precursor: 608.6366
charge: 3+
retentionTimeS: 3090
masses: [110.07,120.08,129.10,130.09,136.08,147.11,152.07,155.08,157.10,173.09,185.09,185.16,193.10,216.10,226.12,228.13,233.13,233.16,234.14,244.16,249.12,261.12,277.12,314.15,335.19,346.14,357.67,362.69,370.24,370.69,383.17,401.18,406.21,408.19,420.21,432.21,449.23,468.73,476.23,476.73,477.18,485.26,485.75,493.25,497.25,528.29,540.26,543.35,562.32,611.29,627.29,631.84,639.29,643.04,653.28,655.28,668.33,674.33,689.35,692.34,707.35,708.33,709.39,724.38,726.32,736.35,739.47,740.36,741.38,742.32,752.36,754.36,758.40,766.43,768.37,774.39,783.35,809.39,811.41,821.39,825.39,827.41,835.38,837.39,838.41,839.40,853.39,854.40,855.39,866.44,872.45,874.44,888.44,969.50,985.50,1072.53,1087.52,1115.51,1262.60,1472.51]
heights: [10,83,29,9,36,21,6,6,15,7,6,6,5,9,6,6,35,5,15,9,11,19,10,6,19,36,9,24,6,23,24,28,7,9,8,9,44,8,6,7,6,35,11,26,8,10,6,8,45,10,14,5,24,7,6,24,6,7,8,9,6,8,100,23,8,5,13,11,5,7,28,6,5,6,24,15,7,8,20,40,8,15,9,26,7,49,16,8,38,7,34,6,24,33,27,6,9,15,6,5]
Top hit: FDRGYISP[Oxidation]YFINTSK
Estimated probability: 0.70
Lower-ranked matches: something else (0.30)
Observed mass: 1822.888 Da
What each peak is: 709.39 is y6 | 120.08 is imm F | 839.40 is b7 | 562.32 is y5 | 449.23 is y4 | 821.39 is b7-H2O | 136.08 is imm Y | 872.45 is y7 | 129.10 is y1-H2O | 752.36 is b6 | 985.50 is y8 | 493.25 is y8++ | 639.29 is b5 | 724.38 is a6 | 147.11 is y1 | 811.41 is a7 | 335.19 is y3 | 234.14 is y2 | 1115.51 is b9 | 249.12 is P[Oxidation]Y-CO internal | 277.12 is P[Oxidation]Y internal | 130.09 is y1-NH3 | 1087.52 is a9 | 432.21 is y4-NH3 | 216.10 is NT internal | 420.21 is b7++ | 476.73 is b8++ | 476.23 is b4 | 1262.60 is b10 | 228.13 is IN internal | 1072.53 is y9 | 736.35 is b12-H2O++

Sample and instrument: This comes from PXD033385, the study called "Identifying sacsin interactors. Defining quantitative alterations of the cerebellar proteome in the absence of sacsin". Species listed for the study: Homo sapiens and Mus musculus. Sample conditions: strain: C57BL/6; material: cerebellum; genotype: Sacs knockout; extract: whole tissue lysate (8 M urea); method: Orbitrap Exploris 480. The digesting enzyme was trypsin. The technique used to fragment the peptides was HCD.